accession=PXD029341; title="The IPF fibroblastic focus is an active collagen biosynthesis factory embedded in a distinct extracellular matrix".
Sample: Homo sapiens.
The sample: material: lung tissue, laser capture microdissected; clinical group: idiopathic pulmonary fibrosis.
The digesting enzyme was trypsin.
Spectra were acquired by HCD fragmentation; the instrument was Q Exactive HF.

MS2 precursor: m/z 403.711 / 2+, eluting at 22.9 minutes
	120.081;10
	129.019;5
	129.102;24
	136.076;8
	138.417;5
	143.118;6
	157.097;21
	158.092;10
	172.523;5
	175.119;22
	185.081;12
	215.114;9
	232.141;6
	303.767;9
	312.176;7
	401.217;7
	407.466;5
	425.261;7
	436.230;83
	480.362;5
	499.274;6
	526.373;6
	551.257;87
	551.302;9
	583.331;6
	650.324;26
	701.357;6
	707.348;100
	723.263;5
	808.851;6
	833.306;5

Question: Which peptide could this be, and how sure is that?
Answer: VGVN[+0.9840]GFGR
ID confidence: confident, 99%

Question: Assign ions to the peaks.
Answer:
- Imm-F, 120.081
- a2, 129.102
- b2, 157.097
- y1-NH3, 158.092
- y1, 175.119
- y2-NH3, 215.114
- y2, 232.141
- y4, 436.230
- y5, 551.257
- y6, 650.324
- y7, 707.348

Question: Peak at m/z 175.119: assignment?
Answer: That's y1 at m/z 175.119, in other words the last residue (R), charge 1+.

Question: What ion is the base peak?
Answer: m/z 707.348 is y7: the last 7 residues (GVNGFGR), charge 1+.